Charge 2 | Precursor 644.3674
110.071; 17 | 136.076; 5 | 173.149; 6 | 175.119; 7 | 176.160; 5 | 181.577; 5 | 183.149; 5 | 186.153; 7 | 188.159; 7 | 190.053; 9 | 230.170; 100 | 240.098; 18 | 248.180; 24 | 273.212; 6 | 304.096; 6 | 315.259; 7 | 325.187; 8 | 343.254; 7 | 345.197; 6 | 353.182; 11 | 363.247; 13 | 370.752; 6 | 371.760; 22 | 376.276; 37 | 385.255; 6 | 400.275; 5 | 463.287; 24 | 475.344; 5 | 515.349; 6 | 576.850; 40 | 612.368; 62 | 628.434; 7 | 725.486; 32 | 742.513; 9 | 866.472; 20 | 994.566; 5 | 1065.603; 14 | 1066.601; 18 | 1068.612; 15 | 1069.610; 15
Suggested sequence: [+42.0106]-M[+15.9949]NLEPLRK[+229.1629]
Chance of being right: 98%
Mods: acetylation on the N-terminus, oxidation on M1 and a TMT 6/10/11-plex tag on K8; Formula: C53[13C]4H99N14[15N]O16S; Precursor mass error: -1.3 ppm; Bond coverage: 4 of 7; Source protein: Cell division cycle protein 16 homolog (Cdc16, Q8R349); Residues whose order the peaks leave open: L3-E4, P5-R7
Fragment assignments: 190.05 b1, 230.17 whole tag, 240.10 b2-CH4SO, 304.10 b2, 353.18 b3-CH4SO, 363.25 y4-NH3²⁺, 371.76 y4²⁺, 376.28 y1, 515.35 y2-NH3, 612.37 p-CH4SO²⁺, 628.43 y3-NH3, 725.49 y4-NH3, 742.51 y4

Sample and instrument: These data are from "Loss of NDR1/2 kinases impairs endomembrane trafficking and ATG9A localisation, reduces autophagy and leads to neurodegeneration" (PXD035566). The sample was sourced from Mus musculus. Recorded for this sample: strain: C57BL/6J background; material: hippocampus; time: postnatal day 20; extract: total proteome (phospho-enrichment flow-through), high-pH reversed-phase fraction; tmt mix: 5 control and 5 Ndr1/2 double knockout hippocampi; fraction: high-pH fraction 4. The proteins were cleaved with trypsin. Instrument used: Orbitrap Eclipse. Fragmentation used: HCD.